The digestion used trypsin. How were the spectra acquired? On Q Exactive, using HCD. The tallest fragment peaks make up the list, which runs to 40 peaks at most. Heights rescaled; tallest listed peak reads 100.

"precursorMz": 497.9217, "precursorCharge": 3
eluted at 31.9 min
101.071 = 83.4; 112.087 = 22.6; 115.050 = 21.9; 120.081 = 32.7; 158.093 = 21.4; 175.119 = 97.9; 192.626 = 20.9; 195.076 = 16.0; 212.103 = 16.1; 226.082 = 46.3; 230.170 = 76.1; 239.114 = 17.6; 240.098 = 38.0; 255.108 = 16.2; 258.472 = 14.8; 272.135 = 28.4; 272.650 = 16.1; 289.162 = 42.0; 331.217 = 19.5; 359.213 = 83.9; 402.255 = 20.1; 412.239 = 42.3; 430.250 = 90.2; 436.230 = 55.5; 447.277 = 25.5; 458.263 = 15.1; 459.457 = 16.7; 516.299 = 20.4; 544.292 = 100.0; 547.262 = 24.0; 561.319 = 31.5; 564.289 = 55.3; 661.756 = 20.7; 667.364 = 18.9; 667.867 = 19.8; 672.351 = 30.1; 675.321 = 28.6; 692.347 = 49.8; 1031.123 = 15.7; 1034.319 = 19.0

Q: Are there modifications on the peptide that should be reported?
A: Yes, the peptide bears a TMT 6/10/11-plex tag on the N-terminus.

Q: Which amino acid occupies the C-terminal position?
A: The residue is arginine (R).

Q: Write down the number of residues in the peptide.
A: 10 amino acid residues.

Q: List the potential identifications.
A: (tmt)-EANQQQQFNR
Chance of being right: 0.99

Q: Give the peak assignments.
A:
Imm-Q: 101.07
Imm-R-NH3: 112.09
Imm-F: 120.08
y1-NH3+: 158.09
y1+: 175.12
intact tag: 230.17
y2-NH3+: 272.14
y2+: 289.16
a1+: 331.22
b1+: 359.21
a2+: 402.26
b2-H2O+: 412.24
b2+: 430.25
y3+: 436.23
a3+: 516.30
b3+: 544.29
y4-NH3+: 547.26
y4+: 564.29
b4+: 672.35
y5-NH3+: 675.32
y5+: 692.35